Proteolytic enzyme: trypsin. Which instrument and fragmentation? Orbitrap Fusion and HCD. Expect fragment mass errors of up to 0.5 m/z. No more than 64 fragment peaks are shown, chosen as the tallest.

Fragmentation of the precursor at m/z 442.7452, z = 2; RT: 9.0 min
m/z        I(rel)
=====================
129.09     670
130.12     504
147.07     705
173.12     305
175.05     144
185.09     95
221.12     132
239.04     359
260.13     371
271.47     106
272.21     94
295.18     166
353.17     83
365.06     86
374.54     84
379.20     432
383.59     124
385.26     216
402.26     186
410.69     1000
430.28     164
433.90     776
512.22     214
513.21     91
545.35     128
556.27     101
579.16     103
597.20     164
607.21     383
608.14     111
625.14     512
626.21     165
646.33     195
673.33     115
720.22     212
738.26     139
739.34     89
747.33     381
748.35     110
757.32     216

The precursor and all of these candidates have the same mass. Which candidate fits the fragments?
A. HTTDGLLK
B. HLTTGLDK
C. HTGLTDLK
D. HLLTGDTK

It is A, HTTDGLLK. Matched b and y ions: 11 for A, 4 for B, 9 for C and 4 for D.

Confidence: 0.99
Labelled peaks: 147.07 -> y1; 260.13 -> y2; 430.28 -> y4; 545.35 -> y5; 646.33 -> y6; 747.33 -> y7; 239.04 -> b2; 512.22 -> b5; 625.14 -> b6; 738.26 -> b7; 129.09 -> y1-18; 221.12 -> b2-18; 607.21 -> b6-18; 720.22 -> b7-18; 597.20 -> a6; 433.90 -> parent-18^2; 513.21 -> b5 iso1; 608.14 -> b6-18 iso1; 626.21 -> b6 iso1; 748.35 -> y7 iso1